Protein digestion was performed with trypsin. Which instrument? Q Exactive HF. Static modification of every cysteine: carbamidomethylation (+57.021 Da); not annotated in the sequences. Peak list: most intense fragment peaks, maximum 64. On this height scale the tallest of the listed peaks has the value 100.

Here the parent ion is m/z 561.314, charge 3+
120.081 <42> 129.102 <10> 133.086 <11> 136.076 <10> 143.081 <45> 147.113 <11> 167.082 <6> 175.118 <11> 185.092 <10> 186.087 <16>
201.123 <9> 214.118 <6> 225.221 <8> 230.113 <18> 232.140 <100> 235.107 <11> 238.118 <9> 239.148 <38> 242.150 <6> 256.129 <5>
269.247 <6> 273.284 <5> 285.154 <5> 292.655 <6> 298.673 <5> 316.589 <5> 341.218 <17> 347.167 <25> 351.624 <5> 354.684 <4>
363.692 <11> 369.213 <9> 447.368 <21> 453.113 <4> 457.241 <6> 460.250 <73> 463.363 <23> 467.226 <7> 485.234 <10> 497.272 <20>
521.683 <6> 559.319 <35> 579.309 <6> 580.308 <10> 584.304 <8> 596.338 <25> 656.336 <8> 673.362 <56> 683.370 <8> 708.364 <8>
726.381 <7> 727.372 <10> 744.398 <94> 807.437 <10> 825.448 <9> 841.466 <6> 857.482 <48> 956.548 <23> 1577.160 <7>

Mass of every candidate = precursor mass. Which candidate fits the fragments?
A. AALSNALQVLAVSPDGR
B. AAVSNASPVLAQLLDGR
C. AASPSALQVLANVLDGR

Option C. b and y ions that find a matching peak: 5 for A, 6 for B and 14 for C.

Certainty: 0.99
Annotation: b2+ 143.08, int SP-H2O 167.08, y1+ 175.12, int SP 185.09, int AN 186.09, int NV 214.12, b3+ 230.11, y2+ 232.14, int ASP-H2O 238.12, int LQ 242.15, int ASP 256.13, int ANV 285.15, int LQV 341.22, y3+ 347.17, int PSAL 369.21, a6+ 457.24, y4+ 460.25, b6-H2O+ 467.23, b6+ 485.23, int PSALQ 497.27, y5+ 559.32, b7-H2O+ 580.31, int PSALQV 596.34, y6-NH3+ 656.34, y6+ 673.36, b8-H2O+ 708.36, b8+ 726.38, y7-NH3+ 727.37, y7+ 744.40, b9-H2O+ 807.44, b9+ 825.45, prec++ 841.47, y8+ 857.48, y9+ 956.55